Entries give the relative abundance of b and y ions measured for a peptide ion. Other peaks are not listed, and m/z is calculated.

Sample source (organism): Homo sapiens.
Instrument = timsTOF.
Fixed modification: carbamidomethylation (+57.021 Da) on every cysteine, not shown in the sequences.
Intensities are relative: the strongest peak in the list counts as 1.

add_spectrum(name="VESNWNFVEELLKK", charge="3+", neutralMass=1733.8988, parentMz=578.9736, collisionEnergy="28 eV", data=[(229.118,1.000,"b2"),(616.273,0.248,"b5"),(630.419,0.497,"y5"),(710.385,0.588,"y11++"),(730.315,0.510,"b6"),(753.901,0.680,"y12++"),(759.461,0.340,"y6"),(818.422,0.425,"y13++"),(858.529,0.301,"y7"),(877.384,0.288,"b7"),(1005.598,0.392,"y8"),(1119.641,0.340,"y9"),(1305.720,0.340,"y10")])

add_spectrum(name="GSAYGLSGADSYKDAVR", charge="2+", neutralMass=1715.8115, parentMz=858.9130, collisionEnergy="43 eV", data=[(345.224,1.000,"y3"),(436.183,0.816,"b5"),(460.251,0.596,"y4"),(636.299,0.670,"b7"),(693.320,0.725,"b8"),(838.442,0.367,"y7"),(953.469,0.615,"y8"),(1024.506,0.651,"y9"),(1081.527,0.459,"y10"),(1168.559,0.743,"y11"),(1338.665,0.321,"y13"),(1501.728,0.431,"y14")])

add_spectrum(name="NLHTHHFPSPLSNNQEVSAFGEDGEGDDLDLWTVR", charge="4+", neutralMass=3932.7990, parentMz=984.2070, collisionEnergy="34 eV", data=[(337.703,0.633,"y5++"),(375.235,0.420,"y3"),(561.314,0.805,"y4"),(595.296,0.402,"y10++"),(674.398,0.231,"y5"),(688.328,0.668,"y12++"),(745.842,0.456,"y13++"),(789.425,0.408,"y6"),(838.874,0.781,"y15++"),(902.509,0.272,"y7"),(976.972,0.450,"b17++"),(984.480,0.882,"b8"),(1017.536,0.302,"y8"),(1056.006,0.687,"b19++"),(1129.541,1.000,"b20++"),(1132.563,0.302,"y9"),(1189.585,0.296,"y10"),(1222.573,0.177,"b22++"),(1280.086,0.207,"b23++"),(1373.118,0.207,"b25++"),(1375.649,0.249,"y12")])